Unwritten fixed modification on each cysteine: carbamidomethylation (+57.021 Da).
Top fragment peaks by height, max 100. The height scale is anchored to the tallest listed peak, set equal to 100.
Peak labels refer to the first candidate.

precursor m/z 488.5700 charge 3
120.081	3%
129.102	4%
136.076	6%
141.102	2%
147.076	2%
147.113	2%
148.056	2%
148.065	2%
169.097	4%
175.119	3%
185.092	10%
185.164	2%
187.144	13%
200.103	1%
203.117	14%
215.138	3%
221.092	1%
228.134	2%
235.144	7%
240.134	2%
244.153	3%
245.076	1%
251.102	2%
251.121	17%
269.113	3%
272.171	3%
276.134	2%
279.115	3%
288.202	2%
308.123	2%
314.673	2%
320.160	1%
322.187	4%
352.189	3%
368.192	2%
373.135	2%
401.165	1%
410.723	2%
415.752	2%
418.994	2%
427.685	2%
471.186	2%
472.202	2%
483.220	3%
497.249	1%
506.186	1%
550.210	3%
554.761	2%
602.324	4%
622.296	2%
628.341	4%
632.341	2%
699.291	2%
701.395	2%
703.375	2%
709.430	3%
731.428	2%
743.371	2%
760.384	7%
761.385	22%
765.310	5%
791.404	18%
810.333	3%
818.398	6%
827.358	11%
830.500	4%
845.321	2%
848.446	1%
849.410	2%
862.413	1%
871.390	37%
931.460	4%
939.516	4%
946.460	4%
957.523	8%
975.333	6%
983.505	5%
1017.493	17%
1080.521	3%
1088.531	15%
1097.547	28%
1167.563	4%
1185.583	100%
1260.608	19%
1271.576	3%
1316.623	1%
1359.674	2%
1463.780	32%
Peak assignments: 175.119 y1, 272.171 y2, 244.153 y4^2+, 602.324 y5, 703.375 y6, 352.189 y6^2+, 818.398 y7, 946.460 y8, 1017.493 y9, 1088.531 y10, 1185.583 y11, 1316.623 y12, 279.115 b2, 1167.563 y11-H2O, 1271.576 b12-H2O, 251.121 a2, 240.134 internal PAA, 368.192 internal PAAQ, 483.220 internal PAAQD, 120.081 immonium F
Peptide: FMPAAQDTDSKPR, probability 0.99
PTMs: none
Elemental formula: C62H98N18O21S
Precursor mass error: +0.5 ppm
Cleavages seen: 11 of 12
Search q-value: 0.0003
Protein match: FYN-binding protein 1 (Fyb1, O35601)
Species: Mus musculus

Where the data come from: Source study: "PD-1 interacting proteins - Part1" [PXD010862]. The sample was obtained from Mus musculus. The sample: material: CD4+ effector T cells; extract: Strep-Tactin affinity purification of PD-1 complexes. Digestion of the proteins employed trypsin. Data acquired on Orbitrap Fusion Lumos. Peaks come from MaxQuant's processed lists, in which most multiply charged fragments are given as 1+.